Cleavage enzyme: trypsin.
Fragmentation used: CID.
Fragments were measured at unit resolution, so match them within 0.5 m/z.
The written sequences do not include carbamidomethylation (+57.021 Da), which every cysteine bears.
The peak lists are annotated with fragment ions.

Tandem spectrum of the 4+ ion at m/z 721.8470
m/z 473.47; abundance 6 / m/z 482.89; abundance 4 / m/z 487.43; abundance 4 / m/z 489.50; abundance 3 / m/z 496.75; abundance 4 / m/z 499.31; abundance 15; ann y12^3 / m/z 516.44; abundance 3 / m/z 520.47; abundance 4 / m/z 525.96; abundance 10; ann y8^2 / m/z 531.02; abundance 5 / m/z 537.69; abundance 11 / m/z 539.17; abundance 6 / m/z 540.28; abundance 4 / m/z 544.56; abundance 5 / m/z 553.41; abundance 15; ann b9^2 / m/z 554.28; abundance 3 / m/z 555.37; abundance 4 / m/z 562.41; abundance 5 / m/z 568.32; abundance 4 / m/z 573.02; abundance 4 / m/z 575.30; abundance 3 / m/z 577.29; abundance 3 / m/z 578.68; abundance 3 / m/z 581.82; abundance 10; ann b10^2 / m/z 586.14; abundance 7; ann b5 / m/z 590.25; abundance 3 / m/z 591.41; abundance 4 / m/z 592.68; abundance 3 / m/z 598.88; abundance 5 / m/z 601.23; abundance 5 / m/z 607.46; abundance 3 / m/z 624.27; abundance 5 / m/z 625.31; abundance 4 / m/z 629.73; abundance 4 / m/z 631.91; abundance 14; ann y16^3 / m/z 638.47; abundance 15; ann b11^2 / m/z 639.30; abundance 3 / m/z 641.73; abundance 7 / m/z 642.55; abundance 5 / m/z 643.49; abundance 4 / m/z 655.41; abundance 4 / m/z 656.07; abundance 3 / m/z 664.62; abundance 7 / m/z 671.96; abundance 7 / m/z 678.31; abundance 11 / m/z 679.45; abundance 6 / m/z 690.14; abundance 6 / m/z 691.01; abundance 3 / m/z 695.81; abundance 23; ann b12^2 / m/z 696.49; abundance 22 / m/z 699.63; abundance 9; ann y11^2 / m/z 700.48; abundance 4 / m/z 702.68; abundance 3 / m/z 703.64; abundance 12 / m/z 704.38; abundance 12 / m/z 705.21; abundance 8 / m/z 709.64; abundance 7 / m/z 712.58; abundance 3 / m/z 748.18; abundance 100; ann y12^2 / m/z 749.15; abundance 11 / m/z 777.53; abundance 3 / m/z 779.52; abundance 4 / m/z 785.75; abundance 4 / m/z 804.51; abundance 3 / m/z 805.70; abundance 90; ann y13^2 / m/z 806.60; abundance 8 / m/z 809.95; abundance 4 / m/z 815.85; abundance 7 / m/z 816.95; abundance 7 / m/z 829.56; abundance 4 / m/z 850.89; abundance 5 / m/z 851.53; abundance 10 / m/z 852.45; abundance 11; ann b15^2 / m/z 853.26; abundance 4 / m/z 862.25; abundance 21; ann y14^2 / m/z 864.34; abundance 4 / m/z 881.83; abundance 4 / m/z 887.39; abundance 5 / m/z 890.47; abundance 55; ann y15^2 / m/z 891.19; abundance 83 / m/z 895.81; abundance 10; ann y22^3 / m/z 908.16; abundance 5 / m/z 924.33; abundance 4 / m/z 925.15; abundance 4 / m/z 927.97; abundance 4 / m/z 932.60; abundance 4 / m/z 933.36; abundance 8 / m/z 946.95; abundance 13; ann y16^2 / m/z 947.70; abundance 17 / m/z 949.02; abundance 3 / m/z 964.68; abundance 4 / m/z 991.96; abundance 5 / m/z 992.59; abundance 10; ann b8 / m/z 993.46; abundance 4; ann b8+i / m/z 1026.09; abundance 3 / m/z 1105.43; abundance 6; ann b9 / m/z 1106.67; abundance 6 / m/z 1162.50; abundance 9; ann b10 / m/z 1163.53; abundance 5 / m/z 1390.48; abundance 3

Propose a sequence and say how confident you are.
LSQEQKDYLGIDPDTMPCKPETYR
Match confidence: near certain
Next best: none in contention

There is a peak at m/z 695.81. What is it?
Ion b12^2 is the peak at m/z 695.81: the first 12 residues (LSQEQKDYLGID), charge 2+.

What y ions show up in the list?
y8, y11, y12, y13, y14, y15, y16 and y22.